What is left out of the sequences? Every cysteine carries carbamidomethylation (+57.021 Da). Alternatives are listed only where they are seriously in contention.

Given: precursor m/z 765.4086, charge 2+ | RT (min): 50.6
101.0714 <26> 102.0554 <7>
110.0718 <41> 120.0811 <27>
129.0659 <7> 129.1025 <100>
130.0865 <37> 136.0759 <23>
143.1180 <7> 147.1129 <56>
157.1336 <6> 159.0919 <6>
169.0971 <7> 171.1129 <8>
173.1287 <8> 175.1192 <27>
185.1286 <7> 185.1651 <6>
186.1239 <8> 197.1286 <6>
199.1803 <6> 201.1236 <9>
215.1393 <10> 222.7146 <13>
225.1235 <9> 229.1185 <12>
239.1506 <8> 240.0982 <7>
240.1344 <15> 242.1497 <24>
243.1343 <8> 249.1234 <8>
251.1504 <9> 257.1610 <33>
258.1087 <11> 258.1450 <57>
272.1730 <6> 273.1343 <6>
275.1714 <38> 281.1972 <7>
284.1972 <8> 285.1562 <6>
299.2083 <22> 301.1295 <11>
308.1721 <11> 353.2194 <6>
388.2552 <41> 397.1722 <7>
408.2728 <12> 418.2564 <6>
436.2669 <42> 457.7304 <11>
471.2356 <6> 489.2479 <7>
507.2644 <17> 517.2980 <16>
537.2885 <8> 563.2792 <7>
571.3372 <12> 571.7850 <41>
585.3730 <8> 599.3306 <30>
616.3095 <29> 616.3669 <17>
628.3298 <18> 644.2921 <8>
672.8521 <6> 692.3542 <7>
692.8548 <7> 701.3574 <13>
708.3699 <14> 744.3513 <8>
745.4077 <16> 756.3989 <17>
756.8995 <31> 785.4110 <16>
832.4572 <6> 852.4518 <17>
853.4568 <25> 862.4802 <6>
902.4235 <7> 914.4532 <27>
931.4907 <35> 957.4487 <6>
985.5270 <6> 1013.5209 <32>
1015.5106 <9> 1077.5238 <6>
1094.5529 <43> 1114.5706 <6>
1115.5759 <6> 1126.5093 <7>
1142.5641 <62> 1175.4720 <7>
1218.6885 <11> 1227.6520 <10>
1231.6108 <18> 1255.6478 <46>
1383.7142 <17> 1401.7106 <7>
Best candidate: KGIHYWEVELQK
Confidence: high
Chemical formula: C72H108N18O19
Calculated mass: 1528.8038 Da
Mass error: -0.8 ppm
Intensity explained: 79%
Cleavages seen: 11 of 11
Observed mass: 1528.803 Da
Order not shown by the fragments: none
Fragment matches: y1 at 147.1129, y2 at 275.1714, y3 at 388.2552, y4 at 517.2980, y5 at 616.3669, y6 at 745.4077, y7 at 931.4907, y8 at 1094.5529, y9 at 1231.6108, y9++ at 616.3095, y10++ at 672.8521, y11 at 1401.7106, y11++ at 701.3574, b2 at 186.1239, b3 at 299.2083, b4 at 436.2669, b5 at 599.3306, b6 at 785.4110, b7 at 914.4532, b7++ at 457.7304, b8 at 1013.5209, b8++ at 507.2644, b9 at 1142.5641, b9++ at 571.7850, b10 at 1255.6478, b10++ at 628.3298, b11 at 1383.7142, b11++ at 692.3542, y1-H2O at 129.1025, y1-NH3 at 130.0865, y2-H2O at 257.1610, y2-NH3 at 258.1450, y8-NH3 at 1077.5238, y11-NH3++ at 692.8548, b2-NH3 at 169.0971, b3-H2O at 281.1972, b4-H2O at 418.2564, a4 at 408.2728, a5 at 571.3372, a8 at 985.5270, a9 at 1114.5706, a10 at 1227.6520, parent-H2O++ at 756.3989, parent-NH3++ at 756.8995, internal GI-CO at 143.1180, internal GI at 171.1129, internal EV-CO at 201.1236, internal EL-CO at 215.1393, internal EL-H2O at 225.1235, internal EV at 229.1185, internal LQ at 242.1497, internal EL at 243.1343, internal IH at 251.1504, internal HY-CO at 273.1343, internal HY at 301.1295, internal GIH at 308.1721, internal GIHY at 471.2356, immonium Q at 101.0714, immonium E at 102.0554, immonium H at 110.0718, immonium Y at 136.0759, immonium W at 159.0919, a9 13C at 1115.5759

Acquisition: Sample source (organism): Homo sapiens. The sample: material: kidney tissue; method: LC-MS/MS, Q Exactive HF. Cleavage enzyme: trypsin. Fragment ions were generated by HCD.